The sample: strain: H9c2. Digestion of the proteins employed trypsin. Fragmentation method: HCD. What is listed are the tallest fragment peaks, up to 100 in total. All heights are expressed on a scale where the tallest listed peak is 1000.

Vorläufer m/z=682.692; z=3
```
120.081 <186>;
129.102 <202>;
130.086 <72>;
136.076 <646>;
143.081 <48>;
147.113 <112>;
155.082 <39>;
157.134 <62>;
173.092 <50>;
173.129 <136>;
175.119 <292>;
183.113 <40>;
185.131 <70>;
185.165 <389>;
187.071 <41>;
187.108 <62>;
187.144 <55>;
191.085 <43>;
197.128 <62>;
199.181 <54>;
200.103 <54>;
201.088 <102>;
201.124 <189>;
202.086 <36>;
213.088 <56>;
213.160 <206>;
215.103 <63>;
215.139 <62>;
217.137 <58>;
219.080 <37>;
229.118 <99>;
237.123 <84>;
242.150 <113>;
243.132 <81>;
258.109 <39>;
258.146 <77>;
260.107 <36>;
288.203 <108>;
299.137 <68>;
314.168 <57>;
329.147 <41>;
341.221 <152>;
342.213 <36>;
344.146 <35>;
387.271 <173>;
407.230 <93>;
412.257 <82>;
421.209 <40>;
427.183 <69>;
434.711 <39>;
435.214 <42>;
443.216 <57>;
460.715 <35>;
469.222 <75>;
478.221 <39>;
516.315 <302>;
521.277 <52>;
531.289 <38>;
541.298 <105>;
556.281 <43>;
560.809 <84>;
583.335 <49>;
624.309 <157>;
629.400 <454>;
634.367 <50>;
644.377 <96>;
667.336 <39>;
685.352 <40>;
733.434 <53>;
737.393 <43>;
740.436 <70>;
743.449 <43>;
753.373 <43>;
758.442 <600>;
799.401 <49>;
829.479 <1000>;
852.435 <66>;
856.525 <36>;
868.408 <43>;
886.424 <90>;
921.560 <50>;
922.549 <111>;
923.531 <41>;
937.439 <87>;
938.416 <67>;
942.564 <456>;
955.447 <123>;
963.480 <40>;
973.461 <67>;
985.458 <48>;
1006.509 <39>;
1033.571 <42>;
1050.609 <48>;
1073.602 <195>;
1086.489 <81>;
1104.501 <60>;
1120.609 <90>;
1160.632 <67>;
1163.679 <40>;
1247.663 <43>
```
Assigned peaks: 175.119 = y1 | 288.203 = y2 | 387.271 = y3 | 516.315 = y4 | 629.400 = y5 | 758.442 = y6 | 829.479 = y7 | 942.564 = y8 | 1073.602 = y9 | 1160.632 = y10 | 1247.663 = y11 | 213.160 = b2 | 341.221 = b3 | 412.257 = b4 | 541.298 = b5 | 685.352 = b7 | 799.401 = b8 | 886.424 = b9 | 973.461 = b10 | 1104.501 = b11 | 740.436 = y6-H2O | 667.336 = b7-H2O | 955.447 = b10-H2O | 1086.489 = b11-H2O | 185.165 = a2 | 173.092 = AE-CO internal | 187.071 = EG internal | 191.085 = SM-CO internal | 200.103 = QA internal | 201.088 = AE internal | 201.124 = EV-CO internal | 215.139 = EI-CO internal | 219.080 = SM internal | 229.118 = EV internal | 242.150 = IQ internal | 243.132 = EI internal | 258.109 = AEG internal | 329.147 = QAE internal | 443.216 = AEIE internal
Suggested sequence: VIQAEGSNSSMLAEIEVLR - 99%
Modifications: none
Monoisotopic mass: 2045.0463 Da
Explained intensity: 58%
Precursor neutral mass: 2045.054 Da
Stretches of unproven order: V1-I2, G6-S7